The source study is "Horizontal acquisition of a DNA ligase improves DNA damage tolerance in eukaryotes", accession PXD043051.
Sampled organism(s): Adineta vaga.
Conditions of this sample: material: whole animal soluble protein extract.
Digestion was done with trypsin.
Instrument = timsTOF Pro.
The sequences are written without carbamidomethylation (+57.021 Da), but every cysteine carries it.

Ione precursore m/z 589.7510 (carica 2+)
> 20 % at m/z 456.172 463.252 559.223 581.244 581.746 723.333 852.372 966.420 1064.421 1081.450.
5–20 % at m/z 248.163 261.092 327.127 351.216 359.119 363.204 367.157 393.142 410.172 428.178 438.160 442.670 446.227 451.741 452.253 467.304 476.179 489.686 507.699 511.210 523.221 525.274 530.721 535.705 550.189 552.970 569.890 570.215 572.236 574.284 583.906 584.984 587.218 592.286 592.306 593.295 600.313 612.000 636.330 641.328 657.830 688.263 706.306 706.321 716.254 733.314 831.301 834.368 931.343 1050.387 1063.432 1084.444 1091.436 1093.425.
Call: PDNEMENTTK [99%]
Chemical formula: C46H75N13O21S
Theoretical neutral mass: 1177.4921 Da
Mass error: -4.0 ppm
Share of listed intensity explained: 58%
Bond coverage: 7 of 9
Peptide ends: one end was not made by the enzyme
Assigned peaks:
248.163  y2
327.127  b3
359.119  int DNE
428.178  a4
438.160  b4-H2O
446.227  y4-NH3
456.172  b4
463.252  y4
476.179  int MENT
574.284  y5-H2O
581.244  p-NH3 2+
587.218  b5
592.286  y5
688.263  a6
706.306  y6-NH3
716.254  b6
723.333  y6
834.368  y7-H2O
852.372  y7
931.343  b8
966.420  y8
1063.432  y9-H2O
1064.421  y9-NH3
1081.450  y9